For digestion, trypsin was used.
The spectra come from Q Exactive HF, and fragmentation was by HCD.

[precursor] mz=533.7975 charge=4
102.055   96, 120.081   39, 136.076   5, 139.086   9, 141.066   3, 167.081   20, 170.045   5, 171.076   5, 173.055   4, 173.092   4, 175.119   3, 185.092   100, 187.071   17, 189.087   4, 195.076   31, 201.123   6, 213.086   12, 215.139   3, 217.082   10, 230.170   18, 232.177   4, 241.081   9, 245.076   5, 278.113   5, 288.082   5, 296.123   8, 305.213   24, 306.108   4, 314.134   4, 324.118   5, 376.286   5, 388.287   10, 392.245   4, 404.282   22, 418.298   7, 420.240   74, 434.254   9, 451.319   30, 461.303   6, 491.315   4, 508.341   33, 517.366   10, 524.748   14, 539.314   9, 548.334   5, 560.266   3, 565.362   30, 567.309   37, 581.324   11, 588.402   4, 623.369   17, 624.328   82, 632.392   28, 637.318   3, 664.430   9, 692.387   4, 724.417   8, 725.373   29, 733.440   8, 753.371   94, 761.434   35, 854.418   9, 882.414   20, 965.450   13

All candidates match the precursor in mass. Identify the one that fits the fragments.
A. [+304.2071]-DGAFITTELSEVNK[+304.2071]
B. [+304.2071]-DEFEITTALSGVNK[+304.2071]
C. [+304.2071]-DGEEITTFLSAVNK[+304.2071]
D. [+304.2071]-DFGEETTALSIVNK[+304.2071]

(D)

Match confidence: 0.99
Marked peaks: 102.06: imm E, 753.37: b4, 624.33: b3, 420.24: b1, 120.08: imm F, 567.31: b2, 565.36: y2, 451.32: y1, 725.37: a4, 305.21: tag ion, 882.41: b5, 965.45: b6-H2O, 854.42: a5, 664.43: y3, 539.31: a2, 548.33: y2-NH3, 392.25: a1